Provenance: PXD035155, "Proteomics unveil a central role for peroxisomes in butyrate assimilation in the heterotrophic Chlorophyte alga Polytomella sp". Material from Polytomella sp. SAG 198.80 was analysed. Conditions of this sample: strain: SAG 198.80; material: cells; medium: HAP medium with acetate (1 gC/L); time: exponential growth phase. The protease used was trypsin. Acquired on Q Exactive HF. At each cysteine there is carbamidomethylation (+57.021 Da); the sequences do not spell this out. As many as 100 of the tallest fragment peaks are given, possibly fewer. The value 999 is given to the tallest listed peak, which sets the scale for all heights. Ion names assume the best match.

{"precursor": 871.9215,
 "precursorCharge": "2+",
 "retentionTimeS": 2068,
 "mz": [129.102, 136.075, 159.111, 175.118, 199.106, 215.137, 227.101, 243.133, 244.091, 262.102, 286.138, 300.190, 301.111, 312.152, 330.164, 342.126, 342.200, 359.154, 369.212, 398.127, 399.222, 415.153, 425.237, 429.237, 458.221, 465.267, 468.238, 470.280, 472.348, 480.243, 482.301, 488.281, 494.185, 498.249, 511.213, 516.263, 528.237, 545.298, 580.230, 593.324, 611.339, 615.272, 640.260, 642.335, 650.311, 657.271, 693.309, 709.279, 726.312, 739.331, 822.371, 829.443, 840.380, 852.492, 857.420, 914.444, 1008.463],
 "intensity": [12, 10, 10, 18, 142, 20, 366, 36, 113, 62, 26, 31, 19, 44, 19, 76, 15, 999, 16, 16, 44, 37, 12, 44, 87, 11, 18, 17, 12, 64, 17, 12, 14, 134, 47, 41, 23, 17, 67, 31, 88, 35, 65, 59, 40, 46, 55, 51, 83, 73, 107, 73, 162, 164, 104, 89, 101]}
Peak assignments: 262.102 -> y2 +EN, 359.154 -> y3 +P, 458.221 -> y4 +V, 300.190 -> b3 +SVI, 429.237 -> b4 +E, 516.263 -> b5 +S, 914.444 -> b9, 244.091 -> y2-H2O, 342.126 -> y3-NH3, 498.249 -> b5-H2O, 611.339 -> b6-H2O, 159.111 -> a2, 199.106 -> internal PE-CO, 215.137 -> internal IE-CO, 227.101 -> internal PE, 243.133 -> internal IE, 301.111 -> internal NGE, 312.152 -> internal IES-H2O, 330.164 -> internal IES, 342.200 -> internal VIE, 415.153 -> internal NNGE
Hits:
1. SVIESINNGEIEVPEN	99%
Modified residues: none
Elemental formula: C73H119N19O30
Calculated mass: 1741.8370 Da
Intensity explained: 59%
Cleavages seen: 7 of 15
Observed mass: 1741.828 Da